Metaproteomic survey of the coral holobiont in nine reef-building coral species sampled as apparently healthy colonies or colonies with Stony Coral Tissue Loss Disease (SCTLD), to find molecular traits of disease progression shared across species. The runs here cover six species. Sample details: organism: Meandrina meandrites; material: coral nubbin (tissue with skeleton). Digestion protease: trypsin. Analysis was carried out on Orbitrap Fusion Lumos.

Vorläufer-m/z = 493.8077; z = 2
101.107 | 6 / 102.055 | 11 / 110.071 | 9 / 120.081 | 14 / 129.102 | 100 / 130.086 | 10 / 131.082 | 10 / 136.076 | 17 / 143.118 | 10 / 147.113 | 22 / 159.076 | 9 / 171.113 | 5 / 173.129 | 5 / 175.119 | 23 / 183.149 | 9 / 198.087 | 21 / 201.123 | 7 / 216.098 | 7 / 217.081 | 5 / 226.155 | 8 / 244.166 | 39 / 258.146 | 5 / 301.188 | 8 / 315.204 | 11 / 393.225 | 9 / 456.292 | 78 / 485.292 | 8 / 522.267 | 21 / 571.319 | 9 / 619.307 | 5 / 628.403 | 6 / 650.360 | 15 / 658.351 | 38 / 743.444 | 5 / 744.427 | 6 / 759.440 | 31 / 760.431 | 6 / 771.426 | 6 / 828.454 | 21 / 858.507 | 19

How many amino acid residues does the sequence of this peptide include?
9 residues.

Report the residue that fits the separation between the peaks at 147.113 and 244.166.
Delta = 97.053; match: proline (P) (residue mass 97.053).

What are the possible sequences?
KVMSLLAPK, high, 99%

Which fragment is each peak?
147.113 [y(1)], 244.166 [y(2)], 315.204 [y(3)], 628.403 [y(6)], 759.440 [y(7)], 858.507 [y(8)], 743.444 [b(7)], 129.102 [y(1)-H2O], 130.086 [y(1)-NH3], 226.155 [y(2)-H2O], 101.107 [a(1)], 485.292 [precursor-NH3++]

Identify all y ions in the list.
y1, y2, y3, y6, y7 and y8.

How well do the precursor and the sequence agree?
Calculated m/z 493.8070 implies an error of +1.4 ppm.